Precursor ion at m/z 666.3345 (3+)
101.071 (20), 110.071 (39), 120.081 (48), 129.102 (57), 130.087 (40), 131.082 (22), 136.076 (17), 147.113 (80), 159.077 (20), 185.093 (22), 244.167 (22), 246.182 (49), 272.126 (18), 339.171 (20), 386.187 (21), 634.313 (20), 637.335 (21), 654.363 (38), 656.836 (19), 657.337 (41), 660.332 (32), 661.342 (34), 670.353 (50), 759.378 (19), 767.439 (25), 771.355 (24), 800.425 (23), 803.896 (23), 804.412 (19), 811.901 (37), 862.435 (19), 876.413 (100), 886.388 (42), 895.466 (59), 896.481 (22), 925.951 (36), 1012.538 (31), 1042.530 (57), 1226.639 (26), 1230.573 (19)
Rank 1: [Acetyl]-AAREALLSSAVDHGSDEVK (99%)
Modified residues: acetylation on the N-terminus
Monoisotopic mass: 1995.9861 Da
Error: -2.2 ppm
Cleavages seen: 10 of 18
From protein: T-complex protein 1 subunit beta (CCT2, P78371)
Residues: 136-154
Taxon: Homo sapiens
Assignments: 110.071 = imm. H; 129.102 = y_1-H2O; 130.087 = y_1-NH3; 131.082 = int(SA-CO); 147.113 = y_1; 159.077 = int(SA); 185.093 = b_2; 246.182 = y_2; 386.187 = y_7 2+; 634.313 = y_6; 637.335 = b_6-NH3; 654.363 = b_6; 660.332 = parent-H2O 3+; 767.439 = b_7; 771.355 = y_7; 811.901 = b_16 2+; 876.413 = b_17 2+; 886.388 = y_8; 925.951 = b_18 2+; 1012.538 = b_10; 1226.639 = b_12; 1230.573 = y_12

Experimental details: Organism: Homo sapiens. Protein digestion was performed with trypsin. MS2 fragmentation method: HCD.